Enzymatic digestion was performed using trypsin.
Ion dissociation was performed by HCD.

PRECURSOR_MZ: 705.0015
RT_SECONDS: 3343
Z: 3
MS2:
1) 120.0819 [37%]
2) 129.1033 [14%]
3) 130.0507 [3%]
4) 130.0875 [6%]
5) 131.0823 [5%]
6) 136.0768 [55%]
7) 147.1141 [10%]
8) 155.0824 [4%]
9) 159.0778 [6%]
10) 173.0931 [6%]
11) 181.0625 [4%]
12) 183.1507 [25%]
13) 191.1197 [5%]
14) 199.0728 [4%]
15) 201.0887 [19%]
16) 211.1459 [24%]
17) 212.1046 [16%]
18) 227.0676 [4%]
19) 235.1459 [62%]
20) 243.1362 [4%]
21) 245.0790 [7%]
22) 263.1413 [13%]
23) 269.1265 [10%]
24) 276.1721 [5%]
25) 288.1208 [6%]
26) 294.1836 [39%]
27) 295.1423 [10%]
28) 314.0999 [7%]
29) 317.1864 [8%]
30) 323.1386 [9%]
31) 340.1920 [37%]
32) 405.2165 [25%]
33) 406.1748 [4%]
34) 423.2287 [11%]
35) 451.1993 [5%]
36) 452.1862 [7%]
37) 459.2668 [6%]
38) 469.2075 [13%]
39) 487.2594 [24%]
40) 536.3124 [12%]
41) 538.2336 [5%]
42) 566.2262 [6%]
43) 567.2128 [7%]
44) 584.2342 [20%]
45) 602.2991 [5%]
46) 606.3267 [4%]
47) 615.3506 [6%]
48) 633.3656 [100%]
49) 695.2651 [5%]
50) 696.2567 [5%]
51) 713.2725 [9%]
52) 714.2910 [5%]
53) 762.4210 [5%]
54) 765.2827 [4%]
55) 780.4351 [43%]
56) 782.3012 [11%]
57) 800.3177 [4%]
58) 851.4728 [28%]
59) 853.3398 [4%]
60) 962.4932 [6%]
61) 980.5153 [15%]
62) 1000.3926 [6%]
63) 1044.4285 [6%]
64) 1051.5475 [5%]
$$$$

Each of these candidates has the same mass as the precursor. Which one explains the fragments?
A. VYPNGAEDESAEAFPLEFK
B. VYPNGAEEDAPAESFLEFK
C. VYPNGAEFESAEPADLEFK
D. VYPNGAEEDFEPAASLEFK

It is A, VYPNGAEDESAEAFPLEFK. Matched b and y ions: 12 for A, 6 for B, 6 for C and 6 for D.

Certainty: high, 99%
Identified fragments: 147.1141 [y1 +K] | 294.1836 [y2 +F] | 423.2287 [y3 +E] | 536.3124 [y4 +L] | 633.3656 [y5 +P] | 317.1864 [y5²⁺] | 780.4351 [y6 +F] | 851.4728 [y7 +A] | 980.5153 [y8 +E] | 1051.5475 [y9 +A] | 263.1413 [b2 +VY] | 602.2991 [b6] | 129.1033 [y1-H2O] | 130.0875 [y1-NH3] | 276.1721 [y2-H2O] | 405.2165 [y3-H2O] | 615.3506 [y5-H2O] | 762.4210 [y6-H2O] | 1044.4285 [b10-H2O] | 235.1459 [a2] | 131.0823 [int(SA-CO)] | 159.0778 [int(SA)] | 173.0931 [int(AE-CO)] | 183.1507 [int(PL-CO)] | 201.0887 [int(AE)] | 211.1459 [int(PL)] | 212.1046 [int(PN)] | 227.0676 [int(ED-H2O)] | 243.1362 [int(LE)] | 245.0790 [int(ED)] | 269.1265 [int(PNG)] | 288.1208 [int(ESA)] | 340.1920 [int(PLE)] | 469.2075 [int(PNGAE)] | 487.2594 [int(FPLE)] | 584.2342 [int(PNGAED)] | 120.0819 [imm(F)] | 136.0768 [imm(Y)]